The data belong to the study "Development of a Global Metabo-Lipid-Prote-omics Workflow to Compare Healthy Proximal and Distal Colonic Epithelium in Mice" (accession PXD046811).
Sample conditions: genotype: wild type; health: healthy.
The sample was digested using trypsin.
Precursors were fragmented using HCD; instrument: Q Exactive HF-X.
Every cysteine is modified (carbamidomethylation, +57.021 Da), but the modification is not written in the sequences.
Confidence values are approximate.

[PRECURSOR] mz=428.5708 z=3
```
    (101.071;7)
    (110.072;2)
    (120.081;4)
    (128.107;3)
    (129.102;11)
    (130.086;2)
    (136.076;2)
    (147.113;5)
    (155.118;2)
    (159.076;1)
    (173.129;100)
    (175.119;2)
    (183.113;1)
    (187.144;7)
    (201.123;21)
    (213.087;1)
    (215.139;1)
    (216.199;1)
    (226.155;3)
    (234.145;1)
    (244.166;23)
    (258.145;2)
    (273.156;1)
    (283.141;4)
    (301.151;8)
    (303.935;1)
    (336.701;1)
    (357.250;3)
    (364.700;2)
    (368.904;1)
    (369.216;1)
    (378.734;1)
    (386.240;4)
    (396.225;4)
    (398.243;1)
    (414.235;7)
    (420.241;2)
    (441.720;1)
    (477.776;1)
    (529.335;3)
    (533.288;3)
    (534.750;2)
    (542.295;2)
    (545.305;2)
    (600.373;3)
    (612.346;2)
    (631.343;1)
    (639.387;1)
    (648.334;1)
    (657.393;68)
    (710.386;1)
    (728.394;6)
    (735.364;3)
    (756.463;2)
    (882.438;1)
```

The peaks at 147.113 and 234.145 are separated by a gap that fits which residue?
Peak-to-peak difference 87.032; matches serine (S), residue mass 87.032.

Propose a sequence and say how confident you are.
TVETLQHQLSK
Certainty: 99%

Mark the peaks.
Imm-Q 101.071, Imm-H 110.072, y1-H2O 129.102, y1-NH3 130.086, y1 147.113, a2 173.129, b2-H2O 183.113, internal TL-CO 187.144, b2 201.123, internal TL 215.139, y2 234.145, y8++ 477.776, y9-H2O++ 533.288, y9++ 542.295, y5 612.346
Likely also present: TVGATALPK/2 at m/z 429.26, with y2 244.166, b3 258.145, y3 357.250, y5 529.335, y6 600.373, y7 657.393, y8 756.463